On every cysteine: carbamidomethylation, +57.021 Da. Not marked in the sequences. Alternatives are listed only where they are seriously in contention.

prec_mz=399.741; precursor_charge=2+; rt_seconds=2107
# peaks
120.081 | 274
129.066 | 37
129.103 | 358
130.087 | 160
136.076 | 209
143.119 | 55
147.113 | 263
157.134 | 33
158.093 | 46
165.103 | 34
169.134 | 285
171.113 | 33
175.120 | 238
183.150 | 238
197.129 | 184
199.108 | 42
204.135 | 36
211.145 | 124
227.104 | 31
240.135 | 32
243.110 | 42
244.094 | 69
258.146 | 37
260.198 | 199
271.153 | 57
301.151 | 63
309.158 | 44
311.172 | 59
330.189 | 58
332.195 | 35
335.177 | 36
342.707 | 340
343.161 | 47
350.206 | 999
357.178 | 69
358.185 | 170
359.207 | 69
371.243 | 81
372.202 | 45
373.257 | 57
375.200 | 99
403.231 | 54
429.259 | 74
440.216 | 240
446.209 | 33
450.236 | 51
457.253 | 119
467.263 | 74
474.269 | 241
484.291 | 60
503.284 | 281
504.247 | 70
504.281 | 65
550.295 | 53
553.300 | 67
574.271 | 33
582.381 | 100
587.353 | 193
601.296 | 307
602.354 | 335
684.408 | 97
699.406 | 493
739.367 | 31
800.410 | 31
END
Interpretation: VPVNELK - firm, 98%
Elemental formula: C36H63N9O11; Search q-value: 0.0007; Source protein: Large ribosomal subunit protein bL19m (MRPL19, P49406); Position in protein: 215-221; Taxon: Homo sapiens; Precursor neutral mass: 797.467 Da; Order not fixed by the main ion series: N4-E5
Explained peaks: 350.206 y6 2+, 699.406 y6, 129.103 y1-H2O, 602.354 y5, 169.134 a2, 503.284 y4, 147.113 y1, 440.216 internal-PVNE, 260.198 y2, 197.129 b2, 130.087 y1-NH3, 357.178 internal-NEL, 553.300 internal-PVNEL, 311.172 internal-PVN, 343.161 internal-VNE

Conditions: Material from Homo sapiens was analysed. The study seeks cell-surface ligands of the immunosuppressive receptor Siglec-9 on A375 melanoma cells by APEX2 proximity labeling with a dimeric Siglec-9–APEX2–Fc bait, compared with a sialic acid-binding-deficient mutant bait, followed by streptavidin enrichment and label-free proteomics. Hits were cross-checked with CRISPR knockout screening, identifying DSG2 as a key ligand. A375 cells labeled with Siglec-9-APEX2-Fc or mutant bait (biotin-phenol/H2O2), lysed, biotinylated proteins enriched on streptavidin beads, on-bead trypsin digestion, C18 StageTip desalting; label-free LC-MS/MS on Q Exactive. Experimental condition: strain: A375 melanoma cell line; material: cells; extract: streptavidin enrichment of biotinylated proteins. Enzyme: trypsin. Spectra were recorded on Q Exactive using HCD fragmentation.